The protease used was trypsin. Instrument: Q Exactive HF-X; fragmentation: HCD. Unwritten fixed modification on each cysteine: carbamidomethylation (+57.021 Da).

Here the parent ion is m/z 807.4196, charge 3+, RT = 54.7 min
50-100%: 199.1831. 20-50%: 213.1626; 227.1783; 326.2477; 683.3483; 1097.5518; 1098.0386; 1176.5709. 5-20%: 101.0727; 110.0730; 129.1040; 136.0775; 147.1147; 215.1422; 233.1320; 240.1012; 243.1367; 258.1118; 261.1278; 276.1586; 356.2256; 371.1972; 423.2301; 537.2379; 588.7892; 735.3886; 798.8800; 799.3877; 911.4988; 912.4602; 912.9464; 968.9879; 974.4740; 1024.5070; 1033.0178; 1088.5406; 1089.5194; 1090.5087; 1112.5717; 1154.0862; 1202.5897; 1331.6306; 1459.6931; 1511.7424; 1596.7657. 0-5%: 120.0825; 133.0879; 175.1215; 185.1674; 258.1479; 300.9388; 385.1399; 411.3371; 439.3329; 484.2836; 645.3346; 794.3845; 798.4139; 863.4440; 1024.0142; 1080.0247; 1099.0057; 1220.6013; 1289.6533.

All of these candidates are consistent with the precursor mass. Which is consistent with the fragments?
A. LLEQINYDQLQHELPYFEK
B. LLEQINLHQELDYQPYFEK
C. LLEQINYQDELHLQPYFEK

Choose B, LLEQINLHQELDYQPYFEK.

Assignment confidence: very high, 99%
Fragment assignments: 199.1831 is a2; 683.3483 is y5; 227.1783 is b2; 974.4740 is y7; 136.0775 is Y immonium; 423.2301 is y3; 968.9879 is y15^2+; 799.3877 is y12^2+ iso1; 1024.5070 is y16-NH3^2+; 1088.5406 is y17-H2O^2+; 798.8800 is y12^2+; 258.1118 is internal EQ; 1202.5897 is y9; 147.1147 is y1; 276.1586 is y2; 261.1278 is internal PY; 240.1012 is internal EQ-H2O; 371.1972 is internal LEQ; 243.1367 is internal LE; 356.2256 is b3; 1033.0178 is y16^2+; 1596.7657 is y12; 537.2379 is internal PYFE; 1154.0862 is y18^2+; 1331.6306 is y10; 129.1040 is y1-H2O; 233.1320 is internal PY-CO; 1459.6931 is y11; 110.0730 is H immonium; 215.1422 is internal LE-CO; 101.0727 is Q immonium; 484.2836 is b4; 258.1479 is y2-H2O; 794.3845 is y6-NH3; 120.0825 is F immonium; 1024.0142 is y16-H2O^2+
Probable second peptide in the scan: VLLIPTDEEVM(ox)IAR, charge 2, m/z 807.95; its peaks: 175.1215 is y1; 213.1626 is b2; 326.2477 is b3; 439.3329 is b4; 863.4440 is y7; 1176.5709 is y10; 1289.6533 is y11